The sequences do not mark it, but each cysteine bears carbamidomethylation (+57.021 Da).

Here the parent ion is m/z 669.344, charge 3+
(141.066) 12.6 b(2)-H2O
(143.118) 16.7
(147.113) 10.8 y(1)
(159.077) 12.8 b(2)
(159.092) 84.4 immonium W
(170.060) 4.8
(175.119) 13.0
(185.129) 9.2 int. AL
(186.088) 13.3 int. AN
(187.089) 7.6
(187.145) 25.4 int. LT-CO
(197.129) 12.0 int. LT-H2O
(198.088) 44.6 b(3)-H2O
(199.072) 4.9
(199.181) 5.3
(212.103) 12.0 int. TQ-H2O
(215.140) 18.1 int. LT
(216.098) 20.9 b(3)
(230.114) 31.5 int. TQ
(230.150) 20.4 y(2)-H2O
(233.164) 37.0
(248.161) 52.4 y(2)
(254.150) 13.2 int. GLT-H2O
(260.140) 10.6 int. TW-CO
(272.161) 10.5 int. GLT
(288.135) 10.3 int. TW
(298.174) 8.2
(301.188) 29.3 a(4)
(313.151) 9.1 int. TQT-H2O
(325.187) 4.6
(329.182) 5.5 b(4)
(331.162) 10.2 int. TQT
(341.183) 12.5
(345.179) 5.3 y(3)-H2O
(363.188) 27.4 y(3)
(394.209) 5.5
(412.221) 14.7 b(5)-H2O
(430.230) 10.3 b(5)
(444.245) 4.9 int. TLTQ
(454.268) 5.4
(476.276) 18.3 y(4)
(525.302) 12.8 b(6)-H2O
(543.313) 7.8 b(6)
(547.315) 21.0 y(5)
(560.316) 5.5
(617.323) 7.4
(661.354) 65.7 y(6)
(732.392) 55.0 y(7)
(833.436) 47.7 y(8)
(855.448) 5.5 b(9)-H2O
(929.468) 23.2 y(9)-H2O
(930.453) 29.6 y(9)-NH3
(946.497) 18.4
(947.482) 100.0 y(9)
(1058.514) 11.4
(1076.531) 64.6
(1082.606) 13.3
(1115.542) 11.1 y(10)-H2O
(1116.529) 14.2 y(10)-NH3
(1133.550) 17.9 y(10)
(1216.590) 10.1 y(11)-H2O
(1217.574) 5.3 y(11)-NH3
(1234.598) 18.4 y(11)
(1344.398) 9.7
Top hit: ASGLTLTQTWNTANALDTK [0.99]
Elemental formula: C86H140N24O31 | Calculated mass: 2005.0116 Da | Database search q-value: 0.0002 | Protein match: Mitochondrial outer membrane protein porin (BJF96_g2586, A0A2J8DCR5) | Position in protein: 65-83 | Measured neutral mass: 2005.010 Da | Stretches of unproven order: A1-S2, T7-Q8

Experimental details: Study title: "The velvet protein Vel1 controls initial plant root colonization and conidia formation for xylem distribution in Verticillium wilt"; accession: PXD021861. Organism of origin: Verticillium dahliae JR2. Recorded for this sample: strain: JR2; material: mycelium; medium: potato dextrose medium; time: 72 h growth; extract: GFP-Trap affinity pull-down. Cleavage enzyme: trypsin. The experiment used Q Exactive HF as its mass spectrometer. Note that fragments of known charge are reported as if singly charged.